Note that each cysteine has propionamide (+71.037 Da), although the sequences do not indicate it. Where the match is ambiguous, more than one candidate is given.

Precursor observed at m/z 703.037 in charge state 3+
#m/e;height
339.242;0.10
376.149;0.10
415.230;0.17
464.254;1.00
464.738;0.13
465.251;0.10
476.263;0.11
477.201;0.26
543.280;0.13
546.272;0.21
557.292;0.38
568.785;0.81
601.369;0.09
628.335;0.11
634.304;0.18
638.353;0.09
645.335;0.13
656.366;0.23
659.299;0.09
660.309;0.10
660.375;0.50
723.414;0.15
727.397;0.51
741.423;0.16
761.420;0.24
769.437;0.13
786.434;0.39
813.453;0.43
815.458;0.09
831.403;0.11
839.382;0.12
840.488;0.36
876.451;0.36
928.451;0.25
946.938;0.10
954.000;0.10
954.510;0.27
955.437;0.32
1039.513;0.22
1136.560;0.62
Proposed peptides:
- LDTQVVLAMPYDTPVPGYK: almost certain
Mods: none; Chemical formula: C97H151N21O29S; Intensity explained: 58%; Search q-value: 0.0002
Peak identities: 376.15 -> internal PYD, 464.25 -> y4, 477.20 -> internal PYDT, 557.29 -> b5, 568.79 -> y10^2, 634.30 -> y11^2, 638.35 -> b6-H2O, 656.37 -> b6, 660.38 -> y6, 761.42 -> y7, 769.44 -> b7, 840.49 -> b8, 876.45 -> y8, 954.51 -> b9-NH3, 1039.51 -> y9, 1136.56 -> y10

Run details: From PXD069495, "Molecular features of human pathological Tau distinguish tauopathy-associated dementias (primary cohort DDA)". Sample origin: Homo sapiens. Conditions of this sample: material: cerebral cortex; clinical group: Alzheimer disease; extract: sarkosyl-insoluble fraction. Protease for the digest: trypsin. The mass spectrometer used for acquisition was timsTOF Pro.